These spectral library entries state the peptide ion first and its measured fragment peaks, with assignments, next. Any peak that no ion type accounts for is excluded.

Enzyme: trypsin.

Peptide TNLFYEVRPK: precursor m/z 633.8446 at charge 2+
1051.592 15% y8
938.510 43% y7
921.484 3% y7-NH3
791.441 48% y6
774.415 4% y6-NH3
628.377 14% y5
548.282 5% int YEVR
499.334 22% y4
400.266 6% y3
385.220 3% int EVR
329.182 19% b3
311.172 2% b3-H2O
311.138 2% int FY
301.187 3% a3
293.115 2% int YE
283.144 4% int FY-CO
261.159 3% int LF
256.177 3% int VR
244.166 6% y2
233.165 7% int LF-CO
228.134 5% int NL
226.155 2% y2-H2O
216.098 100% b2
200.139 4% int NL-CO
199.072 8% b2-NH3
198.087 4% b2-H2O
188.103 7% a2
147.112 2% y1
136.076 14% immonium Y
129.102 4% y1-H2O
120.081 28% immonium F
Confidence: 99%